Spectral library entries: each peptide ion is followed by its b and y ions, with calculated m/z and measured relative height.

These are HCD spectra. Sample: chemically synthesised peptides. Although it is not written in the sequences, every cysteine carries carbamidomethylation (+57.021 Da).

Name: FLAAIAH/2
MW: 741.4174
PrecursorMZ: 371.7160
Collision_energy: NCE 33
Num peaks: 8
156.077 100 y1
227.114 64 y2
261.160 10 b2
332.197 2 b3
340.198 11 y3
411.235 11 y4
482.272 26 y5
595.356 4 y6

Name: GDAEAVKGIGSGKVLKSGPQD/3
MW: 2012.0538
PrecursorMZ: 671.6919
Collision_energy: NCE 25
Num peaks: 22
173.056 9 b2
244.093 36 b3
359.156 18 y3
373.135 27 b4
416.178 18 y4
444.173 27 b5
503.210 9 y5
543.241 27 b6
585.809 9 b13^2
586.817 18 y12^2
631.305 27 y6
635.344 55 b14^2
671.336 100 b7
691.886 18 b15^2
735.917 64 y15^2
744.389 64 y7
785.452 45 y16^2
820.970 64 y17^2
841.441 9 b9
843.457 45 y8
885.491 18 y18^2
921.010 18 y19^2

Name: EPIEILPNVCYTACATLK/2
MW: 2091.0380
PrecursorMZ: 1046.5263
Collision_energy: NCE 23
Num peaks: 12
340.187 6 b3
469.229 10 b4
582.313 29 b5
695.397 65 b6
699.331 10 y12^2
755.873 10 y13^2
764.397 3 y7
927.460 3 y8
1005.562 3 b9
1087.491 13 y9
1397.655 100 y12
1510.739 16 y13

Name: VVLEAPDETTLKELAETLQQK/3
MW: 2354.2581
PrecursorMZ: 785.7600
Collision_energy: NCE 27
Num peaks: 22
147.113 1 y1
199.144 54 b2
275.171 4 y2
312.228 12 b3
403.230 4 y3
441.271 7 b4
512.308 6 b5
516.314 1 y4
617.362 5 y5
746.404 4 y6
751.925 2 y13^2
816.446 4 y14^2
817.441 8 y7
873.960 2 y15^2
922.486 88 y16^2
930.525 4 y8
958.005 60 y17^2
1022.526 52 y18^2
1059.568 5 y9
1079.068 100 y19^2
1128.602 5 y20^2
1187.663 4 y10

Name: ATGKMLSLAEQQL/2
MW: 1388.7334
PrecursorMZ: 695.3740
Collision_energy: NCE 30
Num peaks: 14
132.102 19 y1
173.092 11 b2
260.160 86 y2
388.219 21 y3
401.728 9 b8^2
437.247 24 b9^2
501.768 28 b10^2
565.797 18 b11^2
629.827 28 b12^2
689.365 47 b7
802.449 100 b8
873.486 93 b9
1002.529 75 b10
1130.587 48 b11

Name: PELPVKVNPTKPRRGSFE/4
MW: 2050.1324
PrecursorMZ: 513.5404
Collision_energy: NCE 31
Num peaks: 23
148.060 11 y1
227.103 40 b2
340.187 19 b3
382.239 4 b7^2
392.216 4 y10^3
430.230 1 y11^3
437.239 3 b4
439.261 2 b8^2
463.253 3 y12^3
505.951 10 y13^3
536.308 9 b5
538.974 5 y14^3
571.325 100 y15^3
587.820 43 y10^2
609.020 56 y16^3
635.367 1 b17^3
644.841 41 y11^2
652.034 21 y17^3
664.403 2 b6
694.376 36 y12^2
758.423 24 y13^2
807.957 9 y14^2
856.484 12 y15^2

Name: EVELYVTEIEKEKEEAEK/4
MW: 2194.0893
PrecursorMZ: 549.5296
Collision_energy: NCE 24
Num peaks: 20
147.113 2 y1
229.118 6 b2
358.161 2 b3
454.565 2 y11^3
471.245 2 b4
488.249 34 y12^3
495.759 2 y8^2
521.270 54 y13^3
560.280 2 y9^2
575.624 100 y14^3
613.319 41 y15^3
616.822 8 y10^2
634.308 2 b5
656.333 17 y16^3
681.343 13 y11^2
689.356 1 y17^3
731.867 54 y12^2
733.377 4 b6
781.401 20 y13^2
862.933 10 y14^2

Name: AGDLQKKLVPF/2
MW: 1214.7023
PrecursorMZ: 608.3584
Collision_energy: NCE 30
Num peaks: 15
129.066 1 b2
244.093 6 b3
263.139 100 y2
357.177 3 b4
362.207 3 y3
477.293 4 b9^2
485.235 3 b5
486.816 3 y8^2
525.819 3 b10^2
572.840 3 y10^2
613.330 2 b6
731.481 2 y6
741.425 4 b7
854.509 8 b8
953.578 32 b9